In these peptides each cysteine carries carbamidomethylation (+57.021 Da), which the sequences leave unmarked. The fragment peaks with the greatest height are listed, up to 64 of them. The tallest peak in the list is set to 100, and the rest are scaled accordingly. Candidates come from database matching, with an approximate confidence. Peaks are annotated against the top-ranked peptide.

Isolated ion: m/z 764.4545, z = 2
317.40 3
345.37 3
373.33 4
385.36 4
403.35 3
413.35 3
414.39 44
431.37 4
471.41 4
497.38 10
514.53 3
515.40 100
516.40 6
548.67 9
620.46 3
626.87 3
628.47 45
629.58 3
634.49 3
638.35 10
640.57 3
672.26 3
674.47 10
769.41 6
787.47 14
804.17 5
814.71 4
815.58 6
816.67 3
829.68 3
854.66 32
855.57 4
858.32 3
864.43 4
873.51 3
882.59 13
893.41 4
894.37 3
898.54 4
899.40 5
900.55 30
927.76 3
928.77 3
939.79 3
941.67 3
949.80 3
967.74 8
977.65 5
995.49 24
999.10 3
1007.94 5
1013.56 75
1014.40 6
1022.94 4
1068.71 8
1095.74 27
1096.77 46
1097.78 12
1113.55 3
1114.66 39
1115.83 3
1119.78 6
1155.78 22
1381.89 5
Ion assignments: 317.40 [y3+]; 373.33 [b4+]; 414.39 [y4+]; 497.38 [y5-H2O+]; 515.40 [y5+]; 516.40 [y5+ isotope]; 628.47 [y6+]; 629.58 [y6+ isotope]; 674.47 [b7+]; 769.41 [b8-H2O+]; 787.47 [b8+]; 854.66 [y8+]; 855.57 [y8+ isotope]; 882.59 [b9-H2O+]; 900.55 [b9+]; 967.74 [y9+]; 995.49 [b10-H2O+]; 1013.56 [b10+]; 1014.40 [b10+ isotope]; 1068.71 [y10+]; 1096.77 [b11-H2O+]; 1097.78 [b11-H2O+ isotope]; 1114.66 [b11+]; 1115.83 [b11+ isotope]; 1155.78 [y11+]; 1381.89 [b14+]
Best candidate: DTGVSTLLLITPGIK, probability 0.99
Calculated monoisotopic mass: 1526.8920 Da
Backbone bonds with an ion: 10 of 14
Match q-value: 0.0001

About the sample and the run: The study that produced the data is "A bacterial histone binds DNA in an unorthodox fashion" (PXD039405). Experimental condition: organism: Bdellovibrio bacteriovorus; material: cells; extract: sucrose gradient top fraction (soluble cytosolic proteins); method: LTQ Orbitrap Velos, CID, 120 min stepped gradient. The proteins had been digested by trypsin. The data were collected using CID fragmentation. Expect fragment mass errors of up to 0.5 m/z.